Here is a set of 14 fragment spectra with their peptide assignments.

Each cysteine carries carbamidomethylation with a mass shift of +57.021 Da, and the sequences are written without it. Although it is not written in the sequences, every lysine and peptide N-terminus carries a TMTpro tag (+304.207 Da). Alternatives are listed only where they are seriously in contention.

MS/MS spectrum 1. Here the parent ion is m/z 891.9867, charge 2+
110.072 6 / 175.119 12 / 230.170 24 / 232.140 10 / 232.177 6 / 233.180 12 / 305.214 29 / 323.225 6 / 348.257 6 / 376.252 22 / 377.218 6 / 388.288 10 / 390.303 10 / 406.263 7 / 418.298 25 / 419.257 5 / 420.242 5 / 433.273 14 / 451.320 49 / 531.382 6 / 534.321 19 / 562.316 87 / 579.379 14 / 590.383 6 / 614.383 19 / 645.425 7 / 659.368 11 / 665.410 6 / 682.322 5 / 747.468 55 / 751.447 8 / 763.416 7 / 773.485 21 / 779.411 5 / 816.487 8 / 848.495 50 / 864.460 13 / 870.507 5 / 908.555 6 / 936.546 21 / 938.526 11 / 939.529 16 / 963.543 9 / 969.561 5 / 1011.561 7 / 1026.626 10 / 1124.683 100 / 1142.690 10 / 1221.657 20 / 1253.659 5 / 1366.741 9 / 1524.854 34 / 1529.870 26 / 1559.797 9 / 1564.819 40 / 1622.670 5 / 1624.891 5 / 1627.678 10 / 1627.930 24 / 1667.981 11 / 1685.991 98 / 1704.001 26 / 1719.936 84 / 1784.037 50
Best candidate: QELEPNTHLEIR, probability 90%
Fragment matches: Imm-H at 110.072, y1 at 175.119, tag ion at 305.214, b1 at 433.273, a2 at 534.321, b2 at 562.316, y10 at 1221.657, b9 at 1366.741

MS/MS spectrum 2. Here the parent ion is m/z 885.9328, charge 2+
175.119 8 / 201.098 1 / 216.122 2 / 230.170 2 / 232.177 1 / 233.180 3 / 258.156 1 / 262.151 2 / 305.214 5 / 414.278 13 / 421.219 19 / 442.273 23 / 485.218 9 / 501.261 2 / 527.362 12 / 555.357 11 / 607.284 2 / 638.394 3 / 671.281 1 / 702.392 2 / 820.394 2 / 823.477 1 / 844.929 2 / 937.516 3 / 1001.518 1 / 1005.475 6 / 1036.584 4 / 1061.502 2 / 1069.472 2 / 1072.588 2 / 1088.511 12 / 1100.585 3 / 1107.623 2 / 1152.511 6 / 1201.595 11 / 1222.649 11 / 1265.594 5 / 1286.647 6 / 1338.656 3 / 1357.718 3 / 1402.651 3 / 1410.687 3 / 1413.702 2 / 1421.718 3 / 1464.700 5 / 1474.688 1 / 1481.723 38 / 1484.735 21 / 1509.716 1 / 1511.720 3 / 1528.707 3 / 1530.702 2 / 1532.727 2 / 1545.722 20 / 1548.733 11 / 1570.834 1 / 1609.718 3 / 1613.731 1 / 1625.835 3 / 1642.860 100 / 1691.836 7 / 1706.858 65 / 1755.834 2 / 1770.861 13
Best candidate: HIM[Oxidation]GQNVADYM[Oxidation]R, probability 99%
Fragment matches: y1 at 175.119, y2-64 at 258.156, tag ion at 305.214, a1 at 414.278, y3-64 at 421.219, b1 at 442.273, y3 at 485.218, b6(2+) at 501.261, a2 at 527.362, b2 at 555.357, y5-64 at 607.284, b3-64 at 638.394, y5 at 671.281, b3 at 702.392, y7-64 at 820.394, b5-64 at 823.477, b6-64 at 937.516, b6 at 1001.518, y9-64 at 1005.475, b7-64 at 1036.584, y9 at 1069.472, a7 at 1072.588, b7 at 1100.585, b8-64 at 1107.623, y10-64 at 1152.511, b9-64 at 1222.649, y11-64 at 1265.594, b9 at 1286.647, prec at 1770.861

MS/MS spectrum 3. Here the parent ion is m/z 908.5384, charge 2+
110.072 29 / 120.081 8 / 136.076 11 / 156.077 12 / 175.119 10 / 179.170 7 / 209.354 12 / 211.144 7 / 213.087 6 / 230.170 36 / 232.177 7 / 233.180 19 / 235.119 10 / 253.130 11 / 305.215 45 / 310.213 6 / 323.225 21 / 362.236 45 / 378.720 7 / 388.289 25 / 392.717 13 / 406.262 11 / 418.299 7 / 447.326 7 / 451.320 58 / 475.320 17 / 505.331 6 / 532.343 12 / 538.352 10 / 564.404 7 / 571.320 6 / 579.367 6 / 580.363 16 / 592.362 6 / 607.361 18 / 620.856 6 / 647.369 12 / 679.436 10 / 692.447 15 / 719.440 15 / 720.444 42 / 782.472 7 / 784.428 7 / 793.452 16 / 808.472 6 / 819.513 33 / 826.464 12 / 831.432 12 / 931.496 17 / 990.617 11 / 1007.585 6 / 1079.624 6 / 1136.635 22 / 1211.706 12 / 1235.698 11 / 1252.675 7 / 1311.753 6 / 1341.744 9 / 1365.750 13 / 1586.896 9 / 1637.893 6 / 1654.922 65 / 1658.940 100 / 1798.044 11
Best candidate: TVSFSPVTELK, probability 99%
Fragment matches: Imm-F at 120.081, tag ion at 305.215, b1 at 406.262, y1 at 451.320, b2 at 505.331, y2 at 564.404, b3 at 592.362, y9-18(2+) at 647.369, b5 at 826.464, y6 at 990.617, b9 at 1252.675, y9 at 1311.753, b10 at 1365.750

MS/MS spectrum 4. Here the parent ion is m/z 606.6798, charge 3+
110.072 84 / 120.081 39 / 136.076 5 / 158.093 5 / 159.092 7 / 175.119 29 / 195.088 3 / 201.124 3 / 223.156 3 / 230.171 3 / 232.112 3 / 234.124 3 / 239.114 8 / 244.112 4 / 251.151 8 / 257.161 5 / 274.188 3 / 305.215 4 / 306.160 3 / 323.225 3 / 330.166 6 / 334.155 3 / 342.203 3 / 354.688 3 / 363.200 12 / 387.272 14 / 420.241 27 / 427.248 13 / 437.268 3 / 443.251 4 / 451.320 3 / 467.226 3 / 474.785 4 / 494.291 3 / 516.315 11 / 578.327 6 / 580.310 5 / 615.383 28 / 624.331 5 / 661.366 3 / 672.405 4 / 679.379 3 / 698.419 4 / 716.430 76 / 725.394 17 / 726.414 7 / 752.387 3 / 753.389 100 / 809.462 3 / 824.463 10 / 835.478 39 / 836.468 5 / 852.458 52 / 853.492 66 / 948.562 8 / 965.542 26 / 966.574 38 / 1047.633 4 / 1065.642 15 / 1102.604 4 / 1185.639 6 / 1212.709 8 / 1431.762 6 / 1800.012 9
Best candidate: DWFVLHTVELVR, probability 99%
Fragment matches: Imm-H at 110.072, Imm-F at 120.081, y1-17 at 158.093, Imm-W at 159.092, y1 at 175.119, int. TV at 201.124, int. LH-28 at 223.156, int. HT at 239.114, int. LH at 251.151, y2-17 at 257.161, y2 at 274.188, tag ion at 305.215, int. WF-28 at 306.160, int. TVE at 330.166, int. WF at 334.155, int. VEL at 342.203, y3 at 387.272, b1 at 420.241, y7(2+) at 427.248, int. TVEL at 443.251, int. HTVE at 467.226, y8-18(2+) at 474.785, y4 at 516.315, a2 at 578.327, y5 at 615.383, y6-18 at 698.419, y6 at 716.430, a3 at 725.394, b3 at 753.389, a4 at 824.463, y7-18 at 835.478, y7-17 at 836.468, b4 at 852.458, y7 at 853.492, y8-18 at 948.562, b5 at 965.542, y8 at 966.574, y9-18 at 1047.633, y9 at 1065.642, b6 at 1102.604, b7-18 at 1185.639, y10 at 1212.709, b9 at 1431.762

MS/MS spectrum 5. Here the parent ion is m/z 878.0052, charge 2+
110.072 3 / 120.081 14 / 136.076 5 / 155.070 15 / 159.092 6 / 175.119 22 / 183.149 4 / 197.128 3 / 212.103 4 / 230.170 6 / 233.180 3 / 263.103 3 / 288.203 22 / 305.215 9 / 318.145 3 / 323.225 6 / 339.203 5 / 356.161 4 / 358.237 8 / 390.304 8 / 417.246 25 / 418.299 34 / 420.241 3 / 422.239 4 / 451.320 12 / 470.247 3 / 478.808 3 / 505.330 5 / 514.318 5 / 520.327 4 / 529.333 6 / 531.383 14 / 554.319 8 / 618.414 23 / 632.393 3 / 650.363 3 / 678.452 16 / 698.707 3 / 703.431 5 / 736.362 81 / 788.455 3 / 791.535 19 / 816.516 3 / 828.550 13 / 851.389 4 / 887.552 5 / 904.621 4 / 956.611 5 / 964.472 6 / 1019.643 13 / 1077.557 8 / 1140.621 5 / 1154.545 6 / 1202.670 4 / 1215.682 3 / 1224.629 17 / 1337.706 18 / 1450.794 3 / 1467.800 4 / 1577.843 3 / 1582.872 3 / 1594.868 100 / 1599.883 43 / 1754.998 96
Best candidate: LLFIIDGFDELR, probability 99%
Fragment matches: Imm-F at 120.081, y1 at 175.119, int. FD at 263.103, y2 at 288.203, tag ion at 305.215, a1 at 390.304, y3 at 417.246, b1 at 418.299, b2 at 531.383, b3 at 678.452, y6 at 736.362, b4 at 791.535, y7 at 851.389, b5 at 904.621, y8 at 964.472, b6 at 1019.643, y9 at 1077.557, y10 at 1224.629, y11 at 1337.706, b10 at 1467.800, prec at 1754.998

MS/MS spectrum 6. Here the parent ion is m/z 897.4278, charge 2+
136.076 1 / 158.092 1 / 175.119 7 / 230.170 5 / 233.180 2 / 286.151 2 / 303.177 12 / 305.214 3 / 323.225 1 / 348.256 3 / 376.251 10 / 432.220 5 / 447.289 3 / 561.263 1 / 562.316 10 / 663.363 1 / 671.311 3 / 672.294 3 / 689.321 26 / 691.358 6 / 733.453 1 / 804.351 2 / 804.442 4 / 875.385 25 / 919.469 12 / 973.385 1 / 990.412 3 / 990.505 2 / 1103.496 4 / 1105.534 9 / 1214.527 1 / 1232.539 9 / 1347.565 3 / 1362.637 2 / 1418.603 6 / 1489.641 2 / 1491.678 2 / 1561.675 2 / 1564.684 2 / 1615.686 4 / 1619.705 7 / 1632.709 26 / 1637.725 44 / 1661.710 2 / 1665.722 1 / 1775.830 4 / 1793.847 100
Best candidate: AADELDADQEEQR, probability 99%
Fragment matches: y1-17 at 158.092, y1 at 175.119, y2-17 at 286.151, y2 at 303.177, tag ion at 305.214, a1 at 348.256, b1 at 376.251, y3 at 432.220, b2 at 447.289, y4 at 561.263, b3 at 562.316, a4 at 663.363, y5-18 at 671.311, y5-17 at 672.294, y5 at 689.321, b4 at 691.358, y6 at 804.351, b5 at 804.442, y7 at 875.385, b6 at 919.469, y8-17 at 973.385, y8 at 990.412, b7 at 990.505, y9 at 1103.496, b8 at 1105.534, y10-18 at 1214.527, y10 at 1232.539, y11 at 1347.565, b10 at 1362.637, y12 at 1418.603, b11 at 1491.678, prec at 1793.847

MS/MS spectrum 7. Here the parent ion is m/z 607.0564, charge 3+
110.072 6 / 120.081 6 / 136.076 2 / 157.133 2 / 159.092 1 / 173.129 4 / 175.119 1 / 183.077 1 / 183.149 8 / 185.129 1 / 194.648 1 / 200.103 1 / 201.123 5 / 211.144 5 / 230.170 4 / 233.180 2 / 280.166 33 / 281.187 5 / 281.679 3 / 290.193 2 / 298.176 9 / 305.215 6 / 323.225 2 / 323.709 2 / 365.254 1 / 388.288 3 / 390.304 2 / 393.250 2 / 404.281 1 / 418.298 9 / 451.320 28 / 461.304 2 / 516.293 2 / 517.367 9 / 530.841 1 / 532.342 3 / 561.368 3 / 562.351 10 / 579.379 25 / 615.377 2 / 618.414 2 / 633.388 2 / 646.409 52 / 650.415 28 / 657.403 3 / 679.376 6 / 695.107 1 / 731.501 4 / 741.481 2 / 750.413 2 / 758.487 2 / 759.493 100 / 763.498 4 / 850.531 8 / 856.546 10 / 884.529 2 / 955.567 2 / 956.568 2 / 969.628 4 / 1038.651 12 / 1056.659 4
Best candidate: LVELPLSLAQK, probability 99%
Fragment matches: int. LA-28 at 157.133, int. LS-28 at 173.129, int. LP-28 at 183.149, int. LA at 185.129, int. AQ at 200.103, int. LS at 201.123, int. LP at 211.144, int. PLS-18 at 280.166, y2-17(2+) at 281.679, y2(2+) at 290.193, int. PLS at 298.176, tag ion at 305.215, a1 at 390.304, b1 at 418.298, y1 at 451.320, b2 at 517.367, y7(2+) at 530.841, y2-18 at 561.368, y2-17 at 562.351, y2 at 579.379, a3 at 618.414, y3-17 at 633.388, b3 at 646.409, y3 at 650.415, a4 at 731.501, b4-18 at 741.481, b4 at 759.493, y4 at 763.498, y5 at 850.531, b5 at 856.546, b6 at 969.628, b7-18 at 1038.651, b7 at 1056.659

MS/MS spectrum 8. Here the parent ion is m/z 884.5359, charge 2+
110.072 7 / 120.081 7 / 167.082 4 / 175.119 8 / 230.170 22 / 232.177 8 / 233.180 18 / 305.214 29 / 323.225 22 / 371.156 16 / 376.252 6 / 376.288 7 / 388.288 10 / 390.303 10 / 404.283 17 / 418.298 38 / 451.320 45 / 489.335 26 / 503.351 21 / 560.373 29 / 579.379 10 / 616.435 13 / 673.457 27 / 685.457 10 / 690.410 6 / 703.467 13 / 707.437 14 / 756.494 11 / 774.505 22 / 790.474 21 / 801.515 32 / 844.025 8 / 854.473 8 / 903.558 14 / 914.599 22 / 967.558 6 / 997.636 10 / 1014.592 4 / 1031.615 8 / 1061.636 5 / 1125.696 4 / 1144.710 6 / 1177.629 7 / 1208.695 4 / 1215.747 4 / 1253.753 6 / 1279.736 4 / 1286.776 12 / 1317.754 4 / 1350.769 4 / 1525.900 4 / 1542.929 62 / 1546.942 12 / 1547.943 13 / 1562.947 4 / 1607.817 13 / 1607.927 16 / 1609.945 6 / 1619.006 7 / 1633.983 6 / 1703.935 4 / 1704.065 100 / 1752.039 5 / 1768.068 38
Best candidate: LAALQLM[Oxidation]QQK, probability 99%
Fragment matches: tag ion at 305.214, a1 at 390.303, b1 at 418.298, y1 at 451.320, b2 at 489.335, b3 at 560.373, y2 at 579.379, b4 at 673.457, y3-17 at 690.410, y3 at 707.437, y4-64 at 790.474, b5 at 801.515, y4 at 854.473, y5-64 at 903.558, b6 at 914.599, y5 at 967.558, b7-64 at 997.636, y6-64 at 1031.615, b7 at 1061.636, b8-64 at 1125.696, y7 at 1208.695, b9-64 at 1253.753, y8 at 1279.736, y9-64 at 1286.776, b9 at 1317.754, y9 at 1350.769, prec at 1768.068

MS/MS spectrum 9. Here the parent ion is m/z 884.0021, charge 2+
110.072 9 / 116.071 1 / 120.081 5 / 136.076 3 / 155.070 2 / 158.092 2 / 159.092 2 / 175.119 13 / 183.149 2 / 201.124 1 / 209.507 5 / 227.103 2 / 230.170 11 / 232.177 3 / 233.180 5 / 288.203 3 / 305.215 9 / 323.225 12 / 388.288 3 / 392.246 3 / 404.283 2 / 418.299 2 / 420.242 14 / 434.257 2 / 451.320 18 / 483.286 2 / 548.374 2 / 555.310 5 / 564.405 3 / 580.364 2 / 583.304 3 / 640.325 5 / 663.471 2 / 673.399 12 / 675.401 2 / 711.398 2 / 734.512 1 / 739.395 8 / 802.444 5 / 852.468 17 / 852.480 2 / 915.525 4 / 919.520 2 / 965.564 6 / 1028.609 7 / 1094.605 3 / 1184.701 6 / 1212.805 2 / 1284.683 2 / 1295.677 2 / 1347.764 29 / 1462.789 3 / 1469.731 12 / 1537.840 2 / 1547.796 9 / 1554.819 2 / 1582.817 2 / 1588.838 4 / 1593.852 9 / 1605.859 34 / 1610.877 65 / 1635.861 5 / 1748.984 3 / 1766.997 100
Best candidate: DYGVLIEGSGLALR, probability 99%
Fragment matches: Imm-Y at 136.076, y1-17 at 158.092, y1 at 175.119, y2 at 288.203, tag ion at 305.215, a1 at 392.246, b1 at 420.242, a2 at 555.310, b2 at 583.304, b3 at 640.325, y7 at 673.399, a4 at 711.398, b4 at 739.395, y8 at 802.444, b5 at 852.480, y9 at 915.525, b6 at 965.564, y10 at 1028.609, b7 at 1094.605, y12 at 1184.701, b10 at 1295.677, y13 at 1347.764, prec at 1766.997

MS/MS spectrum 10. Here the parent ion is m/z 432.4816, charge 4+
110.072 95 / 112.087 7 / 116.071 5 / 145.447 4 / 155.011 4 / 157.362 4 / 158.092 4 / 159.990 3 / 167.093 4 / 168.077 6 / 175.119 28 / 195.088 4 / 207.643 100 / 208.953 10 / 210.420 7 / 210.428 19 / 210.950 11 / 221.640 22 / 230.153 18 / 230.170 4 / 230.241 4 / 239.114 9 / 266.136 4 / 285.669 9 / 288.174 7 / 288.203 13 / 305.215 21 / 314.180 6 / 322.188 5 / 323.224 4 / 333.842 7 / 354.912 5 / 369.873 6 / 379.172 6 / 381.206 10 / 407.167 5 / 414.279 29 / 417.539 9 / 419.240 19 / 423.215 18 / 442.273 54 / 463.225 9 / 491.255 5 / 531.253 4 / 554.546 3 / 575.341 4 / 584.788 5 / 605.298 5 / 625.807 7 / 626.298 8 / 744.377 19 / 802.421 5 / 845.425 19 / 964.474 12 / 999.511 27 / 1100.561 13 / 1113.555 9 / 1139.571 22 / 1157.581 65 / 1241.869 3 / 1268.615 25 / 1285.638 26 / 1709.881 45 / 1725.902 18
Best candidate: HQGTHTGERPFR, probability 99%
Fragment matches: Imm-H at 110.072, Imm-R-17 at 112.087, y1-17 at 158.092, y1 at 175.119, b1(2+) at 221.640, int. TH at 239.114, b2(2+) at 285.669, y4(2+) at 288.174, tag ion at 305.215, b3(2+) at 314.180, y2 at 322.188, y8(3+) at 333.842, y6(2+) at 381.206, a1 at 414.279, y3 at 419.240, y7-17(2+) at 423.215, b1 at 442.273, y8-18(2+) at 491.255, y4 at 575.341, y6-17 at 744.377, y7-17 at 845.425, y8 at 999.511, y9 at 1100.561, y10-18 at 1139.571, y10 at 1157.581, y11-17 at 1268.615, y11 at 1285.638

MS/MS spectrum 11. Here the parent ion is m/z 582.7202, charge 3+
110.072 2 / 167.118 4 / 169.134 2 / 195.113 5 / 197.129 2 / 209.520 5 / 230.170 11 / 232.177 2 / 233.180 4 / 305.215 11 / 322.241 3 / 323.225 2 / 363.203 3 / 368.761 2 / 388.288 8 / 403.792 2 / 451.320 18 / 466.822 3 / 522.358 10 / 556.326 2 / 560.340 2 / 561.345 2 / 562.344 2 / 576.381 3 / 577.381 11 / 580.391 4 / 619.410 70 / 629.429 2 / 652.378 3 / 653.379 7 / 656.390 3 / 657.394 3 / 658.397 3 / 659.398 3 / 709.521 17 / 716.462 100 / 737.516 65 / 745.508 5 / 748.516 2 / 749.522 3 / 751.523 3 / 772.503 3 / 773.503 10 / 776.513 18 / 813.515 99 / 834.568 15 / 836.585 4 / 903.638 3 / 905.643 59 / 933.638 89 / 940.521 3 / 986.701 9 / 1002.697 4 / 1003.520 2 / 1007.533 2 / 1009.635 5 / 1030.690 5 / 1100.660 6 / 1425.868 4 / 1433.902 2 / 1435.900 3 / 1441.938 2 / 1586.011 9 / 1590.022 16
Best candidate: KPVPPPAK, probability 85%; something else, probability 15%
Fragment matches: int. PP-28 at 167.118, int. PV-28 at 169.134, int. PP at 195.113, int. PV at 197.129, tag ion at 305.215, int. PPPA at 363.203, y1 at 451.320, y2 at 522.358, y3 at 619.410, a1 at 709.521, y4 at 716.462, b1 at 737.516, y5 at 813.515, b2 at 834.568, a3 at 905.643, b3 at 933.638, a4 at 1002.697, y7 at 1009.635, b4 at 1030.690

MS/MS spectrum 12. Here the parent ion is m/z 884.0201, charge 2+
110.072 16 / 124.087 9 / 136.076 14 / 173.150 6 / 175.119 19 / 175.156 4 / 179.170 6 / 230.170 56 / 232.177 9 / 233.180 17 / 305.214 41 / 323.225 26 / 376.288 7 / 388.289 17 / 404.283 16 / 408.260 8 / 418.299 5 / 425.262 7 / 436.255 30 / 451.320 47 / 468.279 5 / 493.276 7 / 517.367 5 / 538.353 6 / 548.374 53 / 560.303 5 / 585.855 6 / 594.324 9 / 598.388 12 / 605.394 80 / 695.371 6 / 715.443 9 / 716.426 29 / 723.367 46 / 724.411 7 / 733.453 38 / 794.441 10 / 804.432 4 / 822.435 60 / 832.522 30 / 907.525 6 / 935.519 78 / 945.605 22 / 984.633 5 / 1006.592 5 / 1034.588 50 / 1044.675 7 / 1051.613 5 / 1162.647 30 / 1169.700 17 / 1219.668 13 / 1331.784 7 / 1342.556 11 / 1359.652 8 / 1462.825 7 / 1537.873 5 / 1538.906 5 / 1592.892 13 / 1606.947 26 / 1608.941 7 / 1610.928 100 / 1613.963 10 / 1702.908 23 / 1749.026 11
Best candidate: MGTEVLVQGPK, probability 99%
Fragment matches: tag ion at 305.214, a1 at 408.260, b1 at 436.255, y1 at 451.320, b2 at 493.276, y2 at 548.374, b3 at 594.324, y3 at 605.394, a4 at 695.371, y4-18 at 715.443, y4-17 at 716.426, b4 at 723.367, y4 at 733.453, a5 at 794.441, b5-18 at 804.432, b5 at 822.435, y5 at 832.522, a6 at 907.525, b6 at 935.519, y6 at 945.605, a7 at 1006.592, b7 at 1034.588, y7 at 1044.675, b8 at 1162.647, b9 at 1219.668, y10 at 1331.784

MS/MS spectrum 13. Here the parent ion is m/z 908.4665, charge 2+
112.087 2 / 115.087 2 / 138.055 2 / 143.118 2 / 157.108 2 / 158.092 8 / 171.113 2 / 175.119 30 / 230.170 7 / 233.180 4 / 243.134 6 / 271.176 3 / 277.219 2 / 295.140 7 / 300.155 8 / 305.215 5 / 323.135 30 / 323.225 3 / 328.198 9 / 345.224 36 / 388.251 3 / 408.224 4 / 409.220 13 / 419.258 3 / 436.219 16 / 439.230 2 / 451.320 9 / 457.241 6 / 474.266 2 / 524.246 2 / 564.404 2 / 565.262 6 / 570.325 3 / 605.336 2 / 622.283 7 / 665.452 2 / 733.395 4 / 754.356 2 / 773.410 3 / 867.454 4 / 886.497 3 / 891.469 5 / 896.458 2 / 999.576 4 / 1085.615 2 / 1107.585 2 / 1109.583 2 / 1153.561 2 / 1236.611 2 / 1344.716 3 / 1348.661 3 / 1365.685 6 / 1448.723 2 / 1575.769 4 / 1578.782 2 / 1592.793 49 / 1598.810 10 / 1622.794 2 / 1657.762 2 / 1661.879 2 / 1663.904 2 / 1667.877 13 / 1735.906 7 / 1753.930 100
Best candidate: M[Oxidation]QEQLLTQDFSR, probability 90%
Fragment matches: Imm-R-17 at 112.087, y1-18 at 157.108, y1-17 at 158.092, y1 at 175.119, tag ion at 305.215, y3 at 409.220, y4 at 524.246, b4-64 at 773.410, b5-64 at 886.497, b6-64 at 999.576, y9 at 1107.585, y10 at 1236.611

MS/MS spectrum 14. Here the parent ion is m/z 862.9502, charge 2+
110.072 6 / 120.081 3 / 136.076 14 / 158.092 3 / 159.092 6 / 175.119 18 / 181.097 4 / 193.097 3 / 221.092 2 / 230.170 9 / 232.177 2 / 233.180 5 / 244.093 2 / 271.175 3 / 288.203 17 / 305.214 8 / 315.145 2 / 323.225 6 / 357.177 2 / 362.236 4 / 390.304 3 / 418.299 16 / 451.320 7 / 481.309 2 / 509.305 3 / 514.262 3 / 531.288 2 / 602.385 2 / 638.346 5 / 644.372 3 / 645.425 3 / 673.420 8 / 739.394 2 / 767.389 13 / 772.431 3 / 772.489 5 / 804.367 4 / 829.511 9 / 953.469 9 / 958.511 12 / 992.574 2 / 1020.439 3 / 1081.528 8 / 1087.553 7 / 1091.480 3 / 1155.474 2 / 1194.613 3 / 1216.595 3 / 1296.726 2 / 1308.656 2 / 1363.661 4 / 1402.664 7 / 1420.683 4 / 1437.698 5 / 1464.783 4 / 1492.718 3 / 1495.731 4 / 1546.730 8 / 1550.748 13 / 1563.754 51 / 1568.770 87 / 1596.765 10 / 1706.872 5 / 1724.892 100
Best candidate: GFEEWQLNEIR, probability 99%
Fragment matches: Imm-F at 120.081, y1-17 at 158.092, Imm-W at 159.092, y1 at 175.119, y2-17 at 271.175, y2 at 288.203, tag ion at 305.214, int. LNE at 357.177, b1 at 362.236, a2 at 481.309, b2 at 509.305, y4-17 at 514.262, y4 at 531.288, b3 at 638.346, y5 at 644.372, a4 at 739.394, b4 at 767.389, y6 at 772.431, b5 at 953.469, y7 at 958.511, b6 at 1081.528, y8 at 1087.553, b7 at 1194.613, y9 at 1216.595, b8 at 1308.656, y10 at 1363.661, b9 at 1437.698, prec at 1724.892

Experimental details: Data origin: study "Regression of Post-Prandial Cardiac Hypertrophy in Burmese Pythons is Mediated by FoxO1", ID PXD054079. The sample analysed here came from Python bivittatus. Proteolytic enzyme: trypsin. Note that the instrument was Q Exactive HF-X. Fragment m/z values are singly charged equivalents where a charge could be assigned, and as recorded otherwise.